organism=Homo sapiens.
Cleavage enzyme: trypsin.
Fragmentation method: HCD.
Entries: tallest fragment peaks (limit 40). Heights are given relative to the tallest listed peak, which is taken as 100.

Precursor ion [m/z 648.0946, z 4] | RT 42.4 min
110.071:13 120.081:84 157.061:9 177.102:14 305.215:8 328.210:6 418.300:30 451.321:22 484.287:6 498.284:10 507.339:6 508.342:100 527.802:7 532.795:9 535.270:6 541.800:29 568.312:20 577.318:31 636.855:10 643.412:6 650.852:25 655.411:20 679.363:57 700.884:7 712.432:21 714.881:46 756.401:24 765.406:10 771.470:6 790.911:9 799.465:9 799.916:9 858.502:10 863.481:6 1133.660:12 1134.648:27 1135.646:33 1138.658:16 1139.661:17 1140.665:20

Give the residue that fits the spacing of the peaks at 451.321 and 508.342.
Observed difference: 57.021. Matching residue: glycine (G). Residue mass: 57.021.

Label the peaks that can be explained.
451.321 is y_1; 508.342 is y_2; 655.411 is y_3; 328.210 is y_3^2; 712.432 is y_4; 799.465 is y_5; 418.300 is b_1; 643.412 is b_3; 771.470 is b_4; 858.502 is b_5; 498.284 is b_6^2; 541.800 is b_7^2; 577.318 is b_8^2; 650.852 is b_9^2; 679.363 is b_10^2; 714.881 is b_11^2; 765.406 is b_12^2; 532.795 is b_7-H2O^2; 568.312 is b_8-H2O^2; 756.401 is b_12-H2O^2; 799.916 is b_13-H2O^2; 110.071 is immonium H; 120.081 is immonium F; 305.215 is whole tag

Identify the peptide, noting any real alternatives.
  [+304.2071]-LPQQSHSAFGATSSSSGFGK[+304.2071] | 0.99

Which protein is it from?
ATP-dependent RNA helicase DDX42 (DDX42, Q86XP3), residues 31 to 50.

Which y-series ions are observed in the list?
y1, y2, y3, y4 and y5.

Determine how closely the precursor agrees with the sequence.
Theory gives m/z 648.0943; the error is then +0.5 ppm.